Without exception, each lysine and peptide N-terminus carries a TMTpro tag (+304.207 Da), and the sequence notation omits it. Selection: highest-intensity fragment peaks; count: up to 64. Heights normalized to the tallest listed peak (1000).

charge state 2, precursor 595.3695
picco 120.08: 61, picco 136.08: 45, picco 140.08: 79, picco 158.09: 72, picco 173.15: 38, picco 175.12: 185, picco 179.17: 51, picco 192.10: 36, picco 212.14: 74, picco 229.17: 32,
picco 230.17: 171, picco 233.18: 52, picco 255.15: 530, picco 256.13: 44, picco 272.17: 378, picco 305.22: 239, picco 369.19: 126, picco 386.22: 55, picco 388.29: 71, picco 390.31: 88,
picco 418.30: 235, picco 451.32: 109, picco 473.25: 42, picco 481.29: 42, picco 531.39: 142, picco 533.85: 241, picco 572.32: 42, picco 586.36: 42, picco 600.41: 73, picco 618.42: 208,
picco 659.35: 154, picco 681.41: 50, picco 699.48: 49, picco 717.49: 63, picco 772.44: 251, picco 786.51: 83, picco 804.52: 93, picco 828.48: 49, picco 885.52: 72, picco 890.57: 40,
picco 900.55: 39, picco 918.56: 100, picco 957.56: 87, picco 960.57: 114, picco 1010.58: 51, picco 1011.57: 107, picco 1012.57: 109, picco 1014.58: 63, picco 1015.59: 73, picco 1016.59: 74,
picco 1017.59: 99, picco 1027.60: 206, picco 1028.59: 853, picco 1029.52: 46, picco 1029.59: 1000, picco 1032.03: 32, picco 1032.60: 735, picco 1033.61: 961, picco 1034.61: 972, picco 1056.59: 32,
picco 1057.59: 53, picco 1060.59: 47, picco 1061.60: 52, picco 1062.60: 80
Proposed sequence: LTVVSNPR
Est. probability: 0.50
Could also be: LTVVSPNR [0.25]
Explained peaks for the first candidate:
- y1 +R, 175.12
- y2 +P, 272.17
- y3 +N, 386.22
- y4 +S, 473.25
- y5 +V, 572.32
- y7 +TV, 772.44
- b1 +L, 418.30
- b3 +TV, 618.42
- b4 +V, 717.49
- b5 +S, 804.52
- b6 +N, 918.56
- y1-NH3, 158.09
- y2-NH3, 255.15
- y3-NH3, 369.19
- b3-H2O, 600.41
- b4-H2O, 699.48
- b5-H2O, 786.51
- b6-H2O, 900.55
- a1, 390.31
- a6, 890.57
- precursor-H2O 2+, 586.36
- cleaved tag, 305.22

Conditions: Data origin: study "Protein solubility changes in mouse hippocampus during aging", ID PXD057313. The origin of the sample is Mus musculus. Cleaved with trypsin. Spectra were recorded on Orbitrap Exploris 480 using HCD fragmentation.